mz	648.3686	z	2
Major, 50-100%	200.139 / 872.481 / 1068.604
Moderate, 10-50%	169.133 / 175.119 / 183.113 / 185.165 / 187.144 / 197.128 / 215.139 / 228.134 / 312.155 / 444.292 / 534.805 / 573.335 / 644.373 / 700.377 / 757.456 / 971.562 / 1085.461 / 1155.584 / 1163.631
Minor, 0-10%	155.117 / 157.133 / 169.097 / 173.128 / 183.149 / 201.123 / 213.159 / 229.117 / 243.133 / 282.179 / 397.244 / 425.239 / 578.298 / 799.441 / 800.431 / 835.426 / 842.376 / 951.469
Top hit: NLPVDLAEGVLR
Posterior probability: 0.99
Precursor mass error: -1.4 ppm
Cleavages seen: 7 of 11
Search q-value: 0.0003
Order not fixed by the main ion series: N1-L2, P3-V4, G9-L11
Interpreted peaks:
169.133,int PV-CO
175.119,y1
185.165,int VL-CO
197.128,int PV
200.139,a2
201.123,int DL-CO
213.159,int VL
228.134,b2
229.117,int DL
312.155,int PVD
425.239,int LPVD
444.292,y4
534.805,y10²⁺
573.335,y5
644.373,y6
757.456,y7
835.426,b8-NH3
872.481,y8
1068.604,y10

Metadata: The sample is from Nicotiana benthamiana. Proteins were digested with trypsin. The spectra come from Q Exactive, and fragmentation was by HCD.